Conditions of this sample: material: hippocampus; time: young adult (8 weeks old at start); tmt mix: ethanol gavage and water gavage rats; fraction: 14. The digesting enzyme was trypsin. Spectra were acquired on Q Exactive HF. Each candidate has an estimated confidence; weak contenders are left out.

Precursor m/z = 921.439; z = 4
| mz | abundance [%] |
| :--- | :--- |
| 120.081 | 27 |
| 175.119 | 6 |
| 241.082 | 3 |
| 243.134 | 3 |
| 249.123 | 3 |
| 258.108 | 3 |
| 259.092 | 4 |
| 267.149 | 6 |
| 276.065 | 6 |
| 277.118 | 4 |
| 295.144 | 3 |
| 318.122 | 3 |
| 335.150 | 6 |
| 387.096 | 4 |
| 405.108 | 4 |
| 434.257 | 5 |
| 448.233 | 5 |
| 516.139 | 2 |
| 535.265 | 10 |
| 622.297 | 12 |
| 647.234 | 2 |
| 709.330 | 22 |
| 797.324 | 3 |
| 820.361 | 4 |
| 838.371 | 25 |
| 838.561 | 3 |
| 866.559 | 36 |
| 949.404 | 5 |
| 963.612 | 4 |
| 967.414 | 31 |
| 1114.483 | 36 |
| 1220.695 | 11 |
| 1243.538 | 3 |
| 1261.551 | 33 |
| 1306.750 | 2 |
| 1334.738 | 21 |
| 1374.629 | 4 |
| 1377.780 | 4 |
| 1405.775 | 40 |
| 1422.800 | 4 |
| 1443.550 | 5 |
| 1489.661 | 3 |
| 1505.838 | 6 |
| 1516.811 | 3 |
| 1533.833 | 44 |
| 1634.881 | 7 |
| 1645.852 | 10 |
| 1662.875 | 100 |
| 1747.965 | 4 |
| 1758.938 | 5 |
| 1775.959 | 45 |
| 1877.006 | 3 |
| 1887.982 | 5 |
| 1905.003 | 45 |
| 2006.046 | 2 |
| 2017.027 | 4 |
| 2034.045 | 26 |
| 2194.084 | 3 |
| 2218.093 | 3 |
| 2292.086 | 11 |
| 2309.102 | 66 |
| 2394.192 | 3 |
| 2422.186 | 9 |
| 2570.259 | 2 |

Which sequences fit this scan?
[+304.2071]-EK[+304.2071]PPC[+57.0215]NAQELEEC[+57.0215]DIFFEESSSLC[+57.0215]R (99%)

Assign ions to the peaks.
imm. F (120.081), y1 (175.119), int(EE-H2O) (241.082), int(EL) (243.134), int(FE-CO) (249.123), int(QE) (258.108), int(EE) (259.092), int(FF-CO) (267.149), int(C[+57.0215]D) (276.065), int(FE) (277.118), int(FF) (295.144), y2-NH3 (318.122), y2 (335.150), int(EC[+57.0215]D-H2O) (387.096), int(EC[+57.0215]D) (405.108), b1 (434.257), y3 (448.233), y4 (535.265), y5 (622.297), y6 (709.330), y7-H2O (820.361), y7 (838.371), a2 (838.561), b2 (866.559), y8-H2O (949.404), b3 (963.612), y8 (967.414), y9 (1114.483), b5 (1220.695), y10-H2O (1243.538), y10 (1261.551), a6 (1306.750), b6 (1334.738), y11 (1374.629), a7 (1377.780), b7 (1405.775), y12 (1489.661), a8 (1505.838), b8-NH3 (1516.811), b8 (1533.833), a9 (1634.881), b9-NH3 (1645.852), b9 (1662.875), a10 (1747.965), b10-NH3 (1758.938), b10 (1775.959), a11 (1877.006), b11-NH3 (1887.982), b11 (1905.003), a12 (2006.046), b12-NH3 (2017.027), b12 (2034.045), b13 (2194.084), b14-NH3 (2292.086), b14 (2309.102), a15 (2394.192), b15 (2422.186)

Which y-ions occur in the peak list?
y1, y2, y3, y4, y5, y6, y7, y8, y9, y10, y11 and y12.